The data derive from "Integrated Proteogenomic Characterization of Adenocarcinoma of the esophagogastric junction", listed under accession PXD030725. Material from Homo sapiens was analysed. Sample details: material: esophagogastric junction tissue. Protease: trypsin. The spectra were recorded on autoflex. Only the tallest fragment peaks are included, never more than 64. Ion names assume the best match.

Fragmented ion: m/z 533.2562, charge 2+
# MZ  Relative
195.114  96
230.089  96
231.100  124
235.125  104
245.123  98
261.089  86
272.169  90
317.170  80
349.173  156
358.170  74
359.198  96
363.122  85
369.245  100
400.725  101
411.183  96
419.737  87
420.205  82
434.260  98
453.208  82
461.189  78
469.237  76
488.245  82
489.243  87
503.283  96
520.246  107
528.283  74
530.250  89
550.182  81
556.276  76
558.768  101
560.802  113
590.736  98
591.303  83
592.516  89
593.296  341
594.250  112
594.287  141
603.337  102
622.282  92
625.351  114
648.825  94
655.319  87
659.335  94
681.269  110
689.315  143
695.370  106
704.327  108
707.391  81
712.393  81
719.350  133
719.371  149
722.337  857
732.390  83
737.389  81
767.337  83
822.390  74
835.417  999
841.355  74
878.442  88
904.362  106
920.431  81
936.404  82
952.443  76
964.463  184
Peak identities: 349.173 is y3; 593.296 is y5; 722.337 is y6; 835.417 is y7; 964.463 is y8; 231.100 is b2; 704.327 is y6-H2O
Sequence: TELEMLSDK 99%
Modifications: none
Elemental formula: C44H76N10O18S
Theoretical neutral mass: 1064.5060 Da
Precursor mass error: -7.6 ppm
Explained intensity: 34%
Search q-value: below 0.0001
Source protein: Utrophin (UTRN, P46939)
Residues: 2142-2150
Stretches of unproven order: M5-L6, S7-K9